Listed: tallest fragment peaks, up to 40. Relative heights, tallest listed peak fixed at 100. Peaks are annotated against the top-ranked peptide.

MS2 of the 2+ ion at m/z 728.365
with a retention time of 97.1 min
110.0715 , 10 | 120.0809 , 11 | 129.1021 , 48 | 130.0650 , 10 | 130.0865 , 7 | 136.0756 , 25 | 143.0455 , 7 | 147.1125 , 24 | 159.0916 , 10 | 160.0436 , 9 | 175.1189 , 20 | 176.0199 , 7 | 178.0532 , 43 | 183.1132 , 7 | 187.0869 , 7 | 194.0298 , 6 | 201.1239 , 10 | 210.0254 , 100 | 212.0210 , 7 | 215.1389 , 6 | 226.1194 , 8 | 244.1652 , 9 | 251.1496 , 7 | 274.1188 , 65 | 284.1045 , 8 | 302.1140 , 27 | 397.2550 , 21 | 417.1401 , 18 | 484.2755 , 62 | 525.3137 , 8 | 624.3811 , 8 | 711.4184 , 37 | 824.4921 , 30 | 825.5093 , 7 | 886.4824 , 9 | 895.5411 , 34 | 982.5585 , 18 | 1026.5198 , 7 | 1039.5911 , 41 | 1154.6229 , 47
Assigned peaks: 147.11 is y1 +K | 397.26 is y3 +HL | 525.31 is y4 +Q | 624.38 is y5 +V | 711.42 is y6 +S | 824.49 is y7 +L | 895.54 is y8 +A | 982.56 is y9 +S | 1039.59 is y10 +G | 1154.62 is y11 +D | 302.11 is b2 +DW | 417.14 is b3 +D | 129.10 is y1-H2O | 130.09 is y1-NH3 | 284.10 is b2-H2O | 274.12 is a2 | 183.11 is internal-LS-H2O | 201.12 is internal-LS | 251.15 is internal-HL | 110.07 is imm(H) | 159.09 is imm(W)
Candidate sequences: {"DWDGSALSVQHLK": "99%"}
Modifications: none
Molecular formula: C64H98N18O21
Monoisotopic mass: 1454.7154 Da
Intensity explained: 57%
Bonds covered: 10 of 12
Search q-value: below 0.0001
Neutral mass: 1454.715 Da
Stretches of unproven order: D1-W2, H11-L12

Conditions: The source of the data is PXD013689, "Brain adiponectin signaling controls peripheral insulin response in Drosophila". The sample originates from Drosophila melanogaster. The sample: material: whole larvae lysate; extract: anti-Myc immunoprecipitation. Digestion protease: trypsin. Instrument | Q Exactive.